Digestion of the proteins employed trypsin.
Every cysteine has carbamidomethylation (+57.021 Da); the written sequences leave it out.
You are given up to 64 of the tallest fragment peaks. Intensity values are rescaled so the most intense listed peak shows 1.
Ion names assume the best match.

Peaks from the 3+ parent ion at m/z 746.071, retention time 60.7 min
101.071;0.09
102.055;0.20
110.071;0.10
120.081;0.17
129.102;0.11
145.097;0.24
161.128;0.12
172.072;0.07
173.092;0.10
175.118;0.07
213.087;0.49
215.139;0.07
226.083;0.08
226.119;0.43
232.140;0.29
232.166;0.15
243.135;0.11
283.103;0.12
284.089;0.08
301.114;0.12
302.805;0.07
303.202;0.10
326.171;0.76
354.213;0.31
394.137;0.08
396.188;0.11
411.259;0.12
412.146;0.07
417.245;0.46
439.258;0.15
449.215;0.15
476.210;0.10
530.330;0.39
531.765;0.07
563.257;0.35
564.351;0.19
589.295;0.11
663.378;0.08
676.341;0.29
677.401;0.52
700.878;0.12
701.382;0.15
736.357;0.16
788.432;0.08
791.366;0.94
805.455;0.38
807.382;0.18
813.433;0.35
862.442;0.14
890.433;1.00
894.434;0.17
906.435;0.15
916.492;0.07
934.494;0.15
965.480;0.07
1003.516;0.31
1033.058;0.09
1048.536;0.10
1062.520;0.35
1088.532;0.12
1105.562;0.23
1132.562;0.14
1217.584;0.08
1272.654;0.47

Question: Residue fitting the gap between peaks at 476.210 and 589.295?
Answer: Gap of 113.085 observed, consistent with residue mass 113.084 for leucine or isoleucine (L/I).

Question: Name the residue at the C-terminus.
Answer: Arginine [R].

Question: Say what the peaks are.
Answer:
  175.12 y1 +R
  232.14 y2 +G
  476.21 y4 +ED
  589.30 y5 +I
  736.36 y6 +F
  894.43 y8 +SA
  965.48 y9 +A
  1062.52 y10 +P
  531.77 y10(2+)
  1272.65 y12 +PL
  700.88 y13(2+) +K
  813.43 y15(2+) +PQ
  173.09 b2 +TA
  663.38 b13-NH3(2+)
  145.10 a2
  326.17 internal PDL
  354.21 internal PQK
  439.26 internal PDLL
  564.35 internal PQKPL
  101.07 Q immonium
  102.06 E immonium
  120.08 F immonium
  701.38 y13(2+) isotope

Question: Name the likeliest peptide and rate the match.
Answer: TAPDLLPQKPLPASAFIEDGR, probability 99%

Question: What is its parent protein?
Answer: Receptor-type tyrosine-protein phosphatase F (Ptprf, A2A8L5, Mus musculus), residues 1086 to 1106 (not unique: other genes encoding it, 2).

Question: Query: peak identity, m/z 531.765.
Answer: For m/z 531.765, the assignment is y10(2+): the last 10 residues (PASAFIEDGR), charge 2+.

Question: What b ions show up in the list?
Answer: b2.